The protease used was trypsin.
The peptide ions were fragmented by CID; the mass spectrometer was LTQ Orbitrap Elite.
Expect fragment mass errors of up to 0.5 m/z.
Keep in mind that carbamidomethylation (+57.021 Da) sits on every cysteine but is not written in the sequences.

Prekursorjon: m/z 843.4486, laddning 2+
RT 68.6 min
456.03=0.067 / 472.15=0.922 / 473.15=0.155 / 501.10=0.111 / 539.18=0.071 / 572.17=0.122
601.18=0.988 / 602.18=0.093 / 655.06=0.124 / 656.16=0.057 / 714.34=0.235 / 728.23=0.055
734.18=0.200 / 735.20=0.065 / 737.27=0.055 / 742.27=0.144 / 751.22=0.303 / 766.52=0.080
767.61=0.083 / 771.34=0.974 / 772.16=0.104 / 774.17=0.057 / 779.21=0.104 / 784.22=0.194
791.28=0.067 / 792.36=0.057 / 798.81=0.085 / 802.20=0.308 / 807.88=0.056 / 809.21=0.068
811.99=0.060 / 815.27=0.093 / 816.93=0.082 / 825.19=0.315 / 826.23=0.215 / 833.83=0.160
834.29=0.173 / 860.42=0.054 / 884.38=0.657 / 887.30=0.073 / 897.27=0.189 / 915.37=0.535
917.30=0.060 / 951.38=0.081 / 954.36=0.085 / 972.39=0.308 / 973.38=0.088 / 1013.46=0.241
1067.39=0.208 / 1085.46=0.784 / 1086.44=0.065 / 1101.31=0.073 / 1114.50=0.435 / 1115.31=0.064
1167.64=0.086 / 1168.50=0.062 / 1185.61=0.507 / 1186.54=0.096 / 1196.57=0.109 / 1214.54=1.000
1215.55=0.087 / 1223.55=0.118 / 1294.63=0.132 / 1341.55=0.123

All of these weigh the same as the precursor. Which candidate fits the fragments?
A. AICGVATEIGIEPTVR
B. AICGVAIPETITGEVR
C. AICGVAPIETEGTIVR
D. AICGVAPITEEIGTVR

A - AICGVATEIGIEPTVR. Match counts for b and y ions: 18 for A, 7 for B, 7 for C and 7 for D.

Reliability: high, 99%
What each peak is: y4 = 472.15 | b5 = 501.10 | b6 = 572.17 | y5 = 601.18 | y5 isotope = 602.18 | y6 = 714.34 | y14^2 = 751.22 | y7 = 771.34 | y7 isotope = 772.16 | b8-18 = 784.22 | b8 = 802.20 | y15^2 = 807.88 | precursor-18^2 = 834.29 | y8 = 884.38 | a9 = 887.30 | b9-18 = 897.27 | b9 = 915.37 | b10-18 = 954.36 | b10 = 972.39 | b10 isotope = 973.38 | y9 = 1013.46 | b11-18 = 1067.39 | b11 = 1085.46 | b11 isotope = 1086.44 | y10 = 1114.50 | y10 isotope = 1115.31 | y11 = 1185.61 | y11 isotope = 1186.54 | b12-18 = 1196.57 | b12 = 1214.54 | b12 isotope = 1215.55 | y13 = 1341.55